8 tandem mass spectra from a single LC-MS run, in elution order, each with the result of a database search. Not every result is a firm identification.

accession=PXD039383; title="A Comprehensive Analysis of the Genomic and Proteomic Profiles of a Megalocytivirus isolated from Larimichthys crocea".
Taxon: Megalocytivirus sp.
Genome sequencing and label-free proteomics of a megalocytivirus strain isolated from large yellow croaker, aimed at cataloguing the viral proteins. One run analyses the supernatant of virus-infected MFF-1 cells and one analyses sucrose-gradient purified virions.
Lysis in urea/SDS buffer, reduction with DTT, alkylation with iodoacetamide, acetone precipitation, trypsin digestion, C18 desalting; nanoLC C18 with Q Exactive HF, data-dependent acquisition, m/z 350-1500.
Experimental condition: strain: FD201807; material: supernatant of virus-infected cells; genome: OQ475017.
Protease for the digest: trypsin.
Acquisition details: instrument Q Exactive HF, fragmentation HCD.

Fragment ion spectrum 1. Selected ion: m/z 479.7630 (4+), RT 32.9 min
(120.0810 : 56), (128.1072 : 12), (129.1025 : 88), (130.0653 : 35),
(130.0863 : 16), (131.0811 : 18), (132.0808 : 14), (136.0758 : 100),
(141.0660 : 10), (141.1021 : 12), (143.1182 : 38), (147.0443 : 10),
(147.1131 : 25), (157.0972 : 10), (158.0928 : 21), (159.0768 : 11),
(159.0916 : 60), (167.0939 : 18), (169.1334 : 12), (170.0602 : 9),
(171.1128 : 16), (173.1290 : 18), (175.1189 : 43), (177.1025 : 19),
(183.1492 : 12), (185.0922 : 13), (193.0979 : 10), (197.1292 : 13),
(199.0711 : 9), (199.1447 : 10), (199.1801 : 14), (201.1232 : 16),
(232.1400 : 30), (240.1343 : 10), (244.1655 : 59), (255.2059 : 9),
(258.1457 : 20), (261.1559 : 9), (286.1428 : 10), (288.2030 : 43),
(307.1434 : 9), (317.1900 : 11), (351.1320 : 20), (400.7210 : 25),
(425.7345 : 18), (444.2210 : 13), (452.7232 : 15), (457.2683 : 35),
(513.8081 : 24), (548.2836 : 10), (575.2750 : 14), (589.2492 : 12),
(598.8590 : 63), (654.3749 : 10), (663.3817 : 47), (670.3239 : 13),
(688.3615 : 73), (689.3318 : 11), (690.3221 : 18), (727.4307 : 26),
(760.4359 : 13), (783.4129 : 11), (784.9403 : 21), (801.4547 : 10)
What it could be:
* VTM(ox)DKEGLLLLSRPD(cam)R, likely, 75%
Peak identities: [(158.0928, "y1-NH3"), (173.1290, "a2"), (175.1189, "y1"), (201.1232, "b2"), (400.7210, "y6^2"), (444.2210, "y3"), (457.2683, "y7^2"), (513.8081, "y8^2"), (598.8590, "y10^2"), (654.3749, "y11-H2O^2"), (663.3817, "y11^2"), (670.3239, "y5-NH3"), (727.4307, "y12^2"), (783.4129, "y6-NH3"), (784.9403, "y13^2")]

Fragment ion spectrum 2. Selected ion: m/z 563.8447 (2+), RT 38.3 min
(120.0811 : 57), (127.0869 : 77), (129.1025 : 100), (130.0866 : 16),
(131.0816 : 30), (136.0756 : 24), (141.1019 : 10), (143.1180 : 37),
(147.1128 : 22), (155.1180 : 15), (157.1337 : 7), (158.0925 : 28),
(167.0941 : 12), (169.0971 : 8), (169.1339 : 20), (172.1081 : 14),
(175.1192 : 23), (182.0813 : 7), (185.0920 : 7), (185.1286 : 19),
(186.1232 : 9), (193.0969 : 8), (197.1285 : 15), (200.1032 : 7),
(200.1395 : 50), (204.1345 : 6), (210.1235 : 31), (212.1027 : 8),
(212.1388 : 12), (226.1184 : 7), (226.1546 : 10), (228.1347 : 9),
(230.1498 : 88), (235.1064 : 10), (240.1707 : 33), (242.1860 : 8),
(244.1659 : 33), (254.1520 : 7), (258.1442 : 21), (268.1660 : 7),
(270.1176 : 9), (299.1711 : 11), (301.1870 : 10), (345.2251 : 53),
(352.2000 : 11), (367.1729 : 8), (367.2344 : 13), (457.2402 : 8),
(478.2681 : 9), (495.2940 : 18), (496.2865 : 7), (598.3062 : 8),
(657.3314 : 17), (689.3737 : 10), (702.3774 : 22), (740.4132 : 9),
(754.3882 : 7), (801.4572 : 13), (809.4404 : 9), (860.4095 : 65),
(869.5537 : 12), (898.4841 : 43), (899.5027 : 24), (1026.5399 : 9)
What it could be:
* (cam)-TVQAVLTIPK, unlikely, 35%
Peak identities: [(129.1025, "y1-H2O"), (130.0866, "y1-NH3"), (131.0816, "a1"), (147.1128, "y1"), (226.1546, "y2-H2O"), (230.1498, "a2"), (244.1659, "y2"), (258.1442, "b2"), (457.2402, "b4"), (869.5537, "y8")]

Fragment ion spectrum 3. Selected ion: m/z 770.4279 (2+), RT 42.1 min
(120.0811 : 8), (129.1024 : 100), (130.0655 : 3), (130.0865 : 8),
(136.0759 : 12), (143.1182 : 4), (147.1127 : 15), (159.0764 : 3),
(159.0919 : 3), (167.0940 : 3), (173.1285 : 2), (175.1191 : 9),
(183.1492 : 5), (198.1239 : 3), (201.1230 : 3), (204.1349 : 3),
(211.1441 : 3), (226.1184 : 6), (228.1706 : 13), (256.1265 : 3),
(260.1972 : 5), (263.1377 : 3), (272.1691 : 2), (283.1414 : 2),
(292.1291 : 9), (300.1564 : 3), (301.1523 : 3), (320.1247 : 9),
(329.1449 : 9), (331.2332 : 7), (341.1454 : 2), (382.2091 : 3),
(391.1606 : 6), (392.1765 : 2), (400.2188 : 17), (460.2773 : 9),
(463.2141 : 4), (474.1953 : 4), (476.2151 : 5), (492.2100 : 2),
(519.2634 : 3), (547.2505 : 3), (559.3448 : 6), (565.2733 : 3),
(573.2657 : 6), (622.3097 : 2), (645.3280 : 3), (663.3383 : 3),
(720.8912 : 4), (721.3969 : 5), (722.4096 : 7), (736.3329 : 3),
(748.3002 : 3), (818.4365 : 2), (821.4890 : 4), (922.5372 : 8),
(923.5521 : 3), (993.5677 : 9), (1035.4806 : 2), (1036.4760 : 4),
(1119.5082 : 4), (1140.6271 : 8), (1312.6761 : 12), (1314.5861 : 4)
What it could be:
* VKD(cam)FATVYVEAIK, probable, 90%
Peak identities: [(120.0811, "imm F"), (129.1024, "y1-H2O"), (130.0865, "y1-NH3"), (136.0759, "imm Y"), (147.1127, "y1"), (211.1441, "b2-NH3"), (228.1706, "b2"), (260.1972, "y2"), (300.1564, "internal VEA"), (331.2332, "y3"), (382.2091, "b3-H2O"), (391.1606, "internal D(cam)FA"), (400.2188, "b3"), (460.2773, "y4"), (492.2100, "internal D(cam)FAT"), (559.3448, "y5"), (720.8912, "y12^2"), (721.3969, "y12^2 iso1"), (722.4096, "y6"), (818.4365, "b7"), (993.5677, "y9"), (1140.6271, "y10"), (1312.6761, "y11")]

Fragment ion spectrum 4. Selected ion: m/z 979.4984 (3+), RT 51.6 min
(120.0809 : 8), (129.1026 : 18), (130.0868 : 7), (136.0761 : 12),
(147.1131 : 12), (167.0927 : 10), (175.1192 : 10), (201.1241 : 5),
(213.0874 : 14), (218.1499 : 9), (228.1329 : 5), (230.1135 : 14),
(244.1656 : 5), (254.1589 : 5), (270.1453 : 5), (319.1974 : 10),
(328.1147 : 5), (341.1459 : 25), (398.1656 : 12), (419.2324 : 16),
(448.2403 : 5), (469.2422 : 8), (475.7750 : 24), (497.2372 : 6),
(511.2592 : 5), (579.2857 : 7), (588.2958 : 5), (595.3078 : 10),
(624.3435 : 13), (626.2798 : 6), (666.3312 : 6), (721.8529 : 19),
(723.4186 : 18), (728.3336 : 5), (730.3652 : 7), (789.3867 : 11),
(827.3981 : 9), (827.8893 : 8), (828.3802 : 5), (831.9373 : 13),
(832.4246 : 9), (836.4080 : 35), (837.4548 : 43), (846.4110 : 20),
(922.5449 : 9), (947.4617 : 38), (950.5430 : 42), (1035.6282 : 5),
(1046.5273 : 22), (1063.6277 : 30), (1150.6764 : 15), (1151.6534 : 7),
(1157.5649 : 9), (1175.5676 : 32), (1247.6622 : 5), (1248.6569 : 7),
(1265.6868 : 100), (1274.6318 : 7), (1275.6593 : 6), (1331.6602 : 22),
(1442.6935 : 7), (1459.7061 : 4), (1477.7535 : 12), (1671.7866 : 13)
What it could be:
* RPQELVNLLSDPDQGVEVTGH(cam)FETAK, likely, 75%
Peak identities: [(120.0809, "imm F"), (129.1026, "y1-H2O"), (130.0868, "y1-NH3"), (147.1131, "y1"), (201.1241, "y2-NH3"), (213.0874, "internal DP"), (218.1499, "y2"), (228.1329, "internal NL"), (254.1589, "b2"), (319.1974, "y3"), (328.1147, "internal DPD"), (341.1459, "internal PDQ"), (398.1656, "internal PDQG"), (419.2324, "b7^2"), (448.2403, "y4"), (475.7750, "b8^2"), (497.2372, "internal PDQGV"), (511.2592, "b4"), (579.2857, "y10-H2O^2"), (588.2958, "y10^2"), (595.3078, "y5"), (624.3435, "b5"), (626.2798, "internal PDQGVE"), (666.3312, "y12^2"), (721.8529, "y13-NH3^2"), (723.4186, "b6"), (730.3652, "y13^2"), (789.3867, "y6"), (827.3981, "y15-H2O^2"), (827.8893, "y15-NH3^2"), (831.9373, "b15^2"), (836.4080, "y15^2"), (837.4548, "b7"), (846.4110, "y7"), (922.5449, "a8"), (947.4617, "y8"), (950.5430, "b8"), (1035.6282, "a9"), (1046.5273, "y9"), (1063.6277, "b9"), (1150.6764, "b10"), (1157.5649, "y10-H2O"), (1175.5676, "y10"), (1247.6622, "b11-H2O"), (1248.6569, "b11-NH3"), (1265.6868, "b11"), (1274.6318, "y11"), (1331.6602, "y12"), (1442.6935, "y13-NH3"), (1459.7061, "y13"), (1477.7535, "b13"), (1671.7866, "y15")]

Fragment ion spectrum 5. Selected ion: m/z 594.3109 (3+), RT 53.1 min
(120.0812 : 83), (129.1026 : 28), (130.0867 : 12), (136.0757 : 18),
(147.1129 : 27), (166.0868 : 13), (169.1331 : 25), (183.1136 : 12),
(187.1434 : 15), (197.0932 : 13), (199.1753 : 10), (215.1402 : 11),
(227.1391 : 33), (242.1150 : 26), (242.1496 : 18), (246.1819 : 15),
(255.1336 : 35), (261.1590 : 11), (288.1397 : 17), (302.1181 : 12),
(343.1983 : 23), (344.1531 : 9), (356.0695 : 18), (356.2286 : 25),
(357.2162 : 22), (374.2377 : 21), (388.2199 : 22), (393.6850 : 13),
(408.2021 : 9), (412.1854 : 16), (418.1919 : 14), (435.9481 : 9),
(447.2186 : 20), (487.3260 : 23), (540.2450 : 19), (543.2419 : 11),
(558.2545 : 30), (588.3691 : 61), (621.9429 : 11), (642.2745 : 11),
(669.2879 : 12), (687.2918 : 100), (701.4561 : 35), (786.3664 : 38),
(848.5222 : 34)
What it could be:
* (cam)-SPTSQEVM(ox)FLTIQVK, likely, 70%
Peak identities: [(120.0812, "imm F"), (129.1026, "y1-H2O"), (130.0867, "y1-NH3"), (147.1129, "y1"), (187.1434, "internal LT-CO"), (215.1402, "internal LT"), (242.1150, "b2"), (242.1496, "internal IQ"), (246.1819, "y2"), (261.1590, "internal FL"), (343.1983, "internal TIQ"), (356.2286, "y3-H2O"), (357.2162, "y3-NH3"), (374.2377, "y3"), (412.1854, "b4-H2O"), (487.3260, "y4"), (540.2450, "b5-H2O"), (543.2419, "internal PTSQE"), (558.2545, "b5"), (588.3691, "y5"), (669.2879, "b6-H2O"), (687.2918, "b6"), (701.4561, "y6"), (786.3664, "b7"), (848.5222, "y7")]

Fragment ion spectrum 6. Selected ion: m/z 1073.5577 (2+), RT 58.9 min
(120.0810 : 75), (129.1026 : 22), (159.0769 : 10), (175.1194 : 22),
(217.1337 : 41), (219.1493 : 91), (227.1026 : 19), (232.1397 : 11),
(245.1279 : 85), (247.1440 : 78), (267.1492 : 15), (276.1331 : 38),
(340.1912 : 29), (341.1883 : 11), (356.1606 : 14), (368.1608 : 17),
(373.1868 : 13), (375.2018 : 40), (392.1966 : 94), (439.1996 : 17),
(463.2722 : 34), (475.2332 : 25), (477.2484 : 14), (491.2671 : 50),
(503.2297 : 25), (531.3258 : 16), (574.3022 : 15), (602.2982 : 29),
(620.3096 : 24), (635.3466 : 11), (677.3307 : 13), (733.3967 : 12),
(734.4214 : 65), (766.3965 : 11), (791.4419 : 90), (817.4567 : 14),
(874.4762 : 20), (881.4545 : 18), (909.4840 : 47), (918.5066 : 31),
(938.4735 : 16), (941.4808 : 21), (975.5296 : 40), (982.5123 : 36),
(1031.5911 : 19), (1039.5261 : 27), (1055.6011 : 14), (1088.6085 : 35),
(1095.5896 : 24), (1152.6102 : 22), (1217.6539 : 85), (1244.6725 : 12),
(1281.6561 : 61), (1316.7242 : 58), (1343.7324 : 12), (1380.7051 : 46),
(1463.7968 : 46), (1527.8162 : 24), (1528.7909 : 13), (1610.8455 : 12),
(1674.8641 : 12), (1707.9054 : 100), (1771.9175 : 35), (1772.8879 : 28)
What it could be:
* VFQPFFVE(cam)LTM(ox)PYSVIR, possible, 50%
Peak identities: [(120.0810, "imm F"), (175.1194, "y1"), (219.1493, "a2"), (247.1440, "b2"), (373.1868, "internal FQP"), (375.2018, "b3"), (392.1966, "internal PFF"), (491.2671, "internal PFFV"), (602.2982, "b5-NH3"), (677.3307, "internal PFFVE(cam)"), (734.4214, "y6"), (766.3965, "b6"), (817.4567, "y7-CH4SO"), (881.4545, "y7"), (918.5066, "y8-CH4SO"), (941.4808, "y15-H2O^2"), (982.5123, "y8"), (1031.5911, "y9-CH4SO"), (1095.5896, "y9"), (1217.6539, "y10-CH4SO"), (1281.6561, "y10"), (1316.7242, "y11-CH4SO"), (1380.7051, "y11"), (1463.7968, "y12-CH4SO"), (1527.8162, "y12"), (1674.8641, "y13"), (1707.9054, "y14-CH4SO"), (1771.9175, "y14")]

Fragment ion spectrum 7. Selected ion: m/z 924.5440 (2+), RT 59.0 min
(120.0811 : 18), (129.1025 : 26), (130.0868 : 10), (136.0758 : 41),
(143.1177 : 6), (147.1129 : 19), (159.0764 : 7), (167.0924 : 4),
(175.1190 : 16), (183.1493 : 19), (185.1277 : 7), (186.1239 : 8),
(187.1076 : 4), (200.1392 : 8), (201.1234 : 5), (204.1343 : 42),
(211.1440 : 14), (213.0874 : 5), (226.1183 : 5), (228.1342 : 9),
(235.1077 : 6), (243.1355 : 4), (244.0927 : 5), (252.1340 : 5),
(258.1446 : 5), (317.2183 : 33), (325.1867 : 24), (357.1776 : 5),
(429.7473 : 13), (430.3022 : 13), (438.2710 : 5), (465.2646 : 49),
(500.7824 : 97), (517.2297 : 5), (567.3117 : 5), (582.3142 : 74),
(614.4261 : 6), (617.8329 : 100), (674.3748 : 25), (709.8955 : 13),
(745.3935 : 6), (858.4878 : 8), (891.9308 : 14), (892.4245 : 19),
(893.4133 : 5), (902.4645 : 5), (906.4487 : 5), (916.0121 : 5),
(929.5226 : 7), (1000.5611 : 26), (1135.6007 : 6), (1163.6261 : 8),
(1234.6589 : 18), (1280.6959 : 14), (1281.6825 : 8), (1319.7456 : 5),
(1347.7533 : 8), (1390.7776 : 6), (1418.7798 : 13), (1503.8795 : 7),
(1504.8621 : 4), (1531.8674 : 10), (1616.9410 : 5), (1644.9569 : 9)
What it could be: no peptide assigned

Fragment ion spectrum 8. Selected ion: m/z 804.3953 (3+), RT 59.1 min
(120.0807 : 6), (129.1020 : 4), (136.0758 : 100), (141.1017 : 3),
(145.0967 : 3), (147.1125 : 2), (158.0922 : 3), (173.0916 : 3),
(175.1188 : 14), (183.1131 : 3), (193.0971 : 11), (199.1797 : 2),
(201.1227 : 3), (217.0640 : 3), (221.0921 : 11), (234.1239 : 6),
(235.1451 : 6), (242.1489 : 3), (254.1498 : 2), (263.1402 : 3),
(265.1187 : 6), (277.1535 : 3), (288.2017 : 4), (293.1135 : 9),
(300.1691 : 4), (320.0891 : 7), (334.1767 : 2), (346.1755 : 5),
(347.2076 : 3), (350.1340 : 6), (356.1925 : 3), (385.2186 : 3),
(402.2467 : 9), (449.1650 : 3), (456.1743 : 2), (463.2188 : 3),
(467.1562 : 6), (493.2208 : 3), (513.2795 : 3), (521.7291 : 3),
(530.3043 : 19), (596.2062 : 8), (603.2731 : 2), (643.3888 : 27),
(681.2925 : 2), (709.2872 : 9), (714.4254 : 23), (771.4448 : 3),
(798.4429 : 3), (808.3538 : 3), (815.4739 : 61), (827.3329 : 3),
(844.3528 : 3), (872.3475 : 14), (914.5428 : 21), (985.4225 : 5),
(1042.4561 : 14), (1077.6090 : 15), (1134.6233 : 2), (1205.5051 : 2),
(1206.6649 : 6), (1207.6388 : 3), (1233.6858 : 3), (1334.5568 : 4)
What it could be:
* M(ox)D(cam)FELYLGYEYVTALQNLR, possible, 45%
* (cam)-M(ox)DFELYLGYEYVTALQNLR, unlikely, 30%
Peak identities (best match): [(120.0807, "imm F"), (136.0758, "imm Y"), (145.0967, "internal TA-CO"), (158.0922, "y1-NH3"), (173.0916, "internal TA"), (175.1188, "y1"), (183.1131, "internal VT-H2O"), (193.0971, "internal GY-CO"), (201.1227, "internal VT"), (221.0921, "internal GY"), (235.1451, "internal YV-CO"), (242.1489, "internal LQ"), (263.1402, "internal YV"), (265.1187, "internal YE-CO"), (277.1535, "internal LY"), (288.2017, "y2"), (293.1135, "internal YE"), (320.0891, "b2"), (334.1767, "internal YLG"), (350.1340, "internal GYE"), (356.1925, "internal LQN"), (385.2186, "y3-NH3"), (402.2467, "y3"), (449.1650, "internal D(cam)FE"), (456.1743, "internal YEY"), (463.2188, "internal LGYE"), (467.1562, "b3"), (513.2795, "y4-NH3"), (530.3043, "y4"), (596.2062, "b4"), (643.3888, "y5"), (681.2925, "a5"), (709.2872, "b5"), (714.4254, "y6"), (798.4429, "y7-NH3"), (808.3538, "b6-CH4SO"), (815.4739, "y7"), (844.3528, "a6"), (872.3475, "b6"), (914.5428, "y8"), (985.4225, "b7"), (1042.4561, "b8"), (1077.6090, "y9"), (1205.5051, "b9"), (1206.6649, "y10"), (1334.5568, "b10")]